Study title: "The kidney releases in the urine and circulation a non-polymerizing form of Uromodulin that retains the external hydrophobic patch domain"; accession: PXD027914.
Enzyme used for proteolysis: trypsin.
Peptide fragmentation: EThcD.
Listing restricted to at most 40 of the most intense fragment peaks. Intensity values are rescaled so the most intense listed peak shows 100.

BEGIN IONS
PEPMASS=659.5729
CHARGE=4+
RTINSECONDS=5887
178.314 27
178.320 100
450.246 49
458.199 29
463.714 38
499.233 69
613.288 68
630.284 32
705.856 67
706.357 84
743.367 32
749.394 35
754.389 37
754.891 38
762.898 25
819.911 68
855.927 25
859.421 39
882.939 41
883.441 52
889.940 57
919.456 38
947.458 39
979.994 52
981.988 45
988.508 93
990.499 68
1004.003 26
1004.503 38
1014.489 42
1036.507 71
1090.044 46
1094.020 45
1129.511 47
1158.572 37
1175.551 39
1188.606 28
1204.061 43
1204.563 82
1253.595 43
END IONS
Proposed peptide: TDSHATIEAADLPYHVVAYDYGVK (confidence 99%)
Calculated monoisotopic mass: 2634.2602 Da
Error: +0.9 ppm
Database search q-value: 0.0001
Precursor neutral mass: 2634.262 Da
Assignments: z4 450.25, c4 458.20, b9++ 463.71, b10++ 499.23, b12++ 613.29, c6 630.28, y12++ 705.86, y12++ iso1 706.36, c7 743.37, z13++ 754.39, z13++ iso1 754.89, y14++ 819.91, z16++ 882.94, z16++ iso1 883.44, c17++ 919.46, z17++ 947.46, z18++ 1004.00, z18++ iso1 1004.50, c10 1014.49, c19++ 1036.51, z20++ 1090.04, c20++ 1094.02, c11 1129.51, z21++ 1158.57, c21++ 1175.55, c22++ 1204.06, c22++ iso1 1204.56, c23++ 1253.60